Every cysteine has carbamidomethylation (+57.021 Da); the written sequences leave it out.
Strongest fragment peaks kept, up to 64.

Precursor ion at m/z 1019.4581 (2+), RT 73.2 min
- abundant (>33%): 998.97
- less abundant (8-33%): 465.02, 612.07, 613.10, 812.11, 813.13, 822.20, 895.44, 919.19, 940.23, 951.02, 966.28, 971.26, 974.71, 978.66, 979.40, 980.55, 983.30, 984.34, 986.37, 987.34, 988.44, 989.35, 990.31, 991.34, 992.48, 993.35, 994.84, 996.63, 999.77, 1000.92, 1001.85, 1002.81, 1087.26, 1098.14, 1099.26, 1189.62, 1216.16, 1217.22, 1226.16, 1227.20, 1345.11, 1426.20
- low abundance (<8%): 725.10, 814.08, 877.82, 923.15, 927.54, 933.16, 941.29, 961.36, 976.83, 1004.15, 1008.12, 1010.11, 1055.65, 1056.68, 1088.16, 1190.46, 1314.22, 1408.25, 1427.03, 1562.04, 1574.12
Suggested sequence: EAYLSEEEFQSIFGM(+15.99)NK [confident]
Modifications: oxidation on M15
Molecular formula: C90H132N20O32S
Mass error: -1.0 ppm
Measured neutral mass: 2036.902 Da
Residues whose order the peaks leave open: E1-A2, Y3-E7, G14-K17
Interpreted peaks:
| m/z | ion |
|---|---|
| 612.07 | y5 |
| 465.02 | y4 |
| 812.11 | y7 |
| 940.23 | y8 |
| 1098.14 | b9 |
| 1087.26 | y9 |
| 1099.26 | b9 M+1 |
| 919.19 | y15++ |
| 613.10 | y5 M+1 |
| 822.20 | b7 |
| 813.13 | y7 M+1 |
| 933.16 | b8-H2O |
| 725.10 | y6 |
| 941.29 | y8 M+1 |

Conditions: Protein digestion was performed with trypsin. Fragmentation technique: CID. Fragment masses are of low resolution, good to about 0.5 m/z.